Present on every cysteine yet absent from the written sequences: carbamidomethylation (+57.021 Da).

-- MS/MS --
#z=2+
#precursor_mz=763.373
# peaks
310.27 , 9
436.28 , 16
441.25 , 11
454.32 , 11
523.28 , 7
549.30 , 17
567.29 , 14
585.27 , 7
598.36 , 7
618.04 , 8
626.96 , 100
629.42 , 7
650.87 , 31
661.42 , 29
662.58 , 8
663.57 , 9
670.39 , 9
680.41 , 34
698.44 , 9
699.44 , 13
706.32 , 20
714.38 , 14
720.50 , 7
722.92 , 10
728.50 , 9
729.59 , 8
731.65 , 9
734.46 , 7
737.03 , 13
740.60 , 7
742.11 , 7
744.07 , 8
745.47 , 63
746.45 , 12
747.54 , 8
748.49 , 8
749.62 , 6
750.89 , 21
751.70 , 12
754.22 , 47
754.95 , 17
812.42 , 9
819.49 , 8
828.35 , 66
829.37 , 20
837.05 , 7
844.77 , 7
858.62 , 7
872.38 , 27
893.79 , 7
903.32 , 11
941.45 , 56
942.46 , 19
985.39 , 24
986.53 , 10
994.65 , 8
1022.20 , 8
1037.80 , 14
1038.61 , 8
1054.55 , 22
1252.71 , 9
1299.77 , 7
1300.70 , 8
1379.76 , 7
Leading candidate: EGSPTLLNCLMYK
Confidence: near certain, 99%
Alternatives: n/a
Modifications: only the fixed ones | Formula: C66H108N16O21S2 | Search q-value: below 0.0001 | Order not fixed by the main ion series: E1-S3, P4-T5, C9-L10, Y12-K13
Peak assignments: y2 (310.27), y3 (441.25), b5-H2O (454.32), b6-H2O (567.29), b6 (585.27), y10++ (626.96), y11++ or a7 (670.39), b7-H2O (680.41), b7 (698.44), y5 (714.38), p-H2O++ (754.22), b8 (812.42), y6 (828.35), y6 M+1 (829.37), y7 (941.45), y7 M+1 (942.46), y8 (1054.55), y10 (1252.71)

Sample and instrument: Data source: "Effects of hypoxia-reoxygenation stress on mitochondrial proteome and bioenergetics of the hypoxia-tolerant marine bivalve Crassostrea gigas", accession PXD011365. The biological source of the sample is Magallana gigas. Experimental condition: material: gill mitochondria; extract: phosphoprotein-enriched mitochondrial proteins. enzyme=trypsin. Low-resolution MS/MS; allow 0.5 m/z on fragment masses.